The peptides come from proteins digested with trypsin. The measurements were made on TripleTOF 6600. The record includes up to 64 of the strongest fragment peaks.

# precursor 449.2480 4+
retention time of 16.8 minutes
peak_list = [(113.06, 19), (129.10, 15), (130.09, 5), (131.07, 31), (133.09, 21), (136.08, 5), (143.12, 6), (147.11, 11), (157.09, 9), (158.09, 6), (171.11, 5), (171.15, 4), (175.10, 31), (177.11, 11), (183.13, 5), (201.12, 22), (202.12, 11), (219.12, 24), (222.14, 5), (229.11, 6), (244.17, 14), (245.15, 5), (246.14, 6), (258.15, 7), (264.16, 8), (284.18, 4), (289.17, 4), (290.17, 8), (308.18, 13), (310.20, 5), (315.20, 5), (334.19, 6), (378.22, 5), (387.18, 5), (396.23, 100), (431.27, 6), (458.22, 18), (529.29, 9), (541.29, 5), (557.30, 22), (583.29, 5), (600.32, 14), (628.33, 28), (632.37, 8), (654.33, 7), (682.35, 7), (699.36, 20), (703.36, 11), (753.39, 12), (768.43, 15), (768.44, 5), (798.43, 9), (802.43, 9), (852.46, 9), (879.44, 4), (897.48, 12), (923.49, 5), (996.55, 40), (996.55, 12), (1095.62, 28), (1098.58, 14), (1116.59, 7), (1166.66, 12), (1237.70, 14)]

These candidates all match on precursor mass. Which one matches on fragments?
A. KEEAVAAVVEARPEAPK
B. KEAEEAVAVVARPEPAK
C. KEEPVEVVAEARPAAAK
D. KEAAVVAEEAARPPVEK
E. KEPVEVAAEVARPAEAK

Candidate A, KEEAVAAVVEARPEAPK. Matched b and y ions: 16 for A, 6 for B, 3 for C, 4 for D and 2 for E.

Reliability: almost certain, 99%
Labelled peaks: y1 at 147.11 | y2 at 244.17 | y3 at 315.20 | y5 at 541.29 | y7 at 768.44 | y8 at 897.48 | y9 at 996.55 | y10 at 1095.62 | y11 at 1166.66 | y12 at 1237.70 | b2 at 258.15 | b4 at 458.22 | b5 at 557.30 | b6 at 628.33 | b7 at 699.36 | b8 at 798.43 | y1-H2O at 129.10 | y1-NH3 at 130.09